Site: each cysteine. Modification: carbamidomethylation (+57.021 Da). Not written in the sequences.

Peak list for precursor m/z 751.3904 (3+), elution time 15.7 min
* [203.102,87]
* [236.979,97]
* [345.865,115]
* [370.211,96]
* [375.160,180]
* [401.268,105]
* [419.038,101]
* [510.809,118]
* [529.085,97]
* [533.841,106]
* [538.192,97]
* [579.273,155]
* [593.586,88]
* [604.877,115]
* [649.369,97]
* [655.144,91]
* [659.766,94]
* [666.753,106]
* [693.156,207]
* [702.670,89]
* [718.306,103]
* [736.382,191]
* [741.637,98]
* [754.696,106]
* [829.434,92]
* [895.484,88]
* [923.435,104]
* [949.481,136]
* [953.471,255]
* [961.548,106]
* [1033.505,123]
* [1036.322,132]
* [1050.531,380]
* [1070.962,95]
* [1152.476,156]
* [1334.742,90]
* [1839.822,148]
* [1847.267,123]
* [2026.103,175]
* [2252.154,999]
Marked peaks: 953.471 y7, 1050.531 y8, 1033.505 y8-NH3
Candidate peptides:
1. VEKPTSGSLFGVPYNFERPK, 0.60
2. none of these, 0.40
Precursor neutral mass: 2251.149 Da

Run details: Organism(s): Halobacterium salinarum NRC-1. Cell envelopes isolated by ultracentrifugation and sucrose gradient; proteins isolated by methanol/chloroform/water extraction, then reduced, alkylated, trypsin-digested and C18-desalted; reversed-phase UHPLC on ESI-Q-TOF (maXis II), positive mode, data-dependent MS/MS. Sample conditions: strain: NRC-1; material: cell envelope extract; extract: cell envelope proteins, tryptic digest. Enzyme used for proteolysis: trypsin. Measurements were performed with maXis as the instrument.